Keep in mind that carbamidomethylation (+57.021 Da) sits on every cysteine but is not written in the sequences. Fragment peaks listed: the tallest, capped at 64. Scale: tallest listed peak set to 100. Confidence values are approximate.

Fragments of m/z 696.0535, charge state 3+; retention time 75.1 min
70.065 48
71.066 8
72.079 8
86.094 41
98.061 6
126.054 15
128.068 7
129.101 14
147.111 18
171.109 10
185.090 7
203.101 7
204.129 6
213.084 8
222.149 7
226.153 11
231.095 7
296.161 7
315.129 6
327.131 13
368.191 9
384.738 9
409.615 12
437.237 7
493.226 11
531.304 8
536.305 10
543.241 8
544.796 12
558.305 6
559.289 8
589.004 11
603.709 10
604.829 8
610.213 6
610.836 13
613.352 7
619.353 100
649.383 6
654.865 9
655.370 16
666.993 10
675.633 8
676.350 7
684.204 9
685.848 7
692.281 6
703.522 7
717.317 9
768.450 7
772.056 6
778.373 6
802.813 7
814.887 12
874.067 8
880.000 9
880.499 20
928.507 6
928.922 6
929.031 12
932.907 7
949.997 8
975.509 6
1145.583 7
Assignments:
| m/z | ion |
|---|---|
| 147.11 | y1 +K |
| 222.15 | y4²⁺ +KAP |
| 655.37 | y6 +PD |
| 768.45 | y7 +L |
| 384.74 | y7²⁺ |
| 880.00 | y16²⁺ |
| 928.51 | y17²⁺ +P |
| 619.35 | y17³⁺ |
| 231.10 | b2 +ET |
| 129.10 | y1-H2O |
| 226.15 | y2-H2O |
| 213.08 | b2-H2O |
| 203.10 | a2 |
| 437.24 | internal-PPEL |
| 536.31 | internal-PPELV |
| 649.38 | internal-PPELVL |
| 70.07 | P immonium |
| 72.08 | V immonium |
| 86.09 | L/I immonium |
Peptide call: ETPPELVLPDNILPDKAPK (90%)
PTMs: none
Calculated monoisotopic mass: 2085.1358 Da
Matched intensity: 47%
Bond coverage: 6 of 18
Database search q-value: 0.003
Source protein: Gamma carbonic anhydrase 1 (L484_009014, W9RQB8)
Location: 251-269

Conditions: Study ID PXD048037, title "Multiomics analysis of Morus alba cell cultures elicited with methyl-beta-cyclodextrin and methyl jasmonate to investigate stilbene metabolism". The material is from Morus alba. Sample conditions: material: suspension culture cells; extract: total protein, phenol extraction, tryptic digest; time: 24 h. The peptides come from proteins digested with trypsin. Instrument: 6550 iFunnel Q-TOF LC/MS (fragmentation by CID).